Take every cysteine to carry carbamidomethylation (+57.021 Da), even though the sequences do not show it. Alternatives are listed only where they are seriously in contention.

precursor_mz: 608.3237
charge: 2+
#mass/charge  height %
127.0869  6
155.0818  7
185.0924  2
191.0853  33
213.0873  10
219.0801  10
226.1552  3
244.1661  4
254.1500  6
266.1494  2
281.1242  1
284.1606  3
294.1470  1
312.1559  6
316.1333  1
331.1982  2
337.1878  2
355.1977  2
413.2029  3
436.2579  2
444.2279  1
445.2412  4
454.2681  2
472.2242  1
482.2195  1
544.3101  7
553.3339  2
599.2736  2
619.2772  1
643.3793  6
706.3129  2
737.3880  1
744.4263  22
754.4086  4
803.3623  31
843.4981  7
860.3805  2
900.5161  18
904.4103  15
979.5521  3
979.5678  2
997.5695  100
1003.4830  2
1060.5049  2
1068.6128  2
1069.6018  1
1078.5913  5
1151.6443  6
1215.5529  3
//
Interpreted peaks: 244.1661: y2 +PK; 331.1982: y3 +S; 445.2412: y4 +N; 544.3101: y5 +V; 643.3793: y6 +V; 744.4263: y7 +T; 843.4981: y8 +V; 900.5161: y9 +G; 997.5695: y10 +P; 1068.6128: y11 +A; 219.0801: b2 +M[Oxidation]A; 316.1333: b3 +P; 472.2242: b5 +GV; 226.1552: y2-18; 979.5521: y10-18; 155.0818: b2-64; 191.0853: a2; 444.2279: a5; 185.0924: internal SP; 254.1500: internal PGV; 355.1977: internal PGVT; 454.2681: internal PGVTV; 553.3339: internal PGVTVV
Candidates:
- M[Oxidation]APGVTVVNSPK, secure
Modified residues: oxidation on M1
Intensity explained: 69%
Cleavages seen: 10 of 11
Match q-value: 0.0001

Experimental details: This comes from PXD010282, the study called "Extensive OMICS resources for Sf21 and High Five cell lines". The study covers Spodoptera frugiperda and Trichoplusia ni. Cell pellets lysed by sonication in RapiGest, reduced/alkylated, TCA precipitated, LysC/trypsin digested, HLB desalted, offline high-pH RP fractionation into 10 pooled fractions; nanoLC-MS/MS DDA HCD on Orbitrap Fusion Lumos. Experimental condition: strain: High Five; material: cells; extract: tryptic peptides, high pH reversed-phase prefractionated; method: MaxQuant Andromeda peak list, HCD FTMS. Proteolysis: trypsin. Where isotope peaks gave a fragment's charge, it was converted to its singly charged m/z.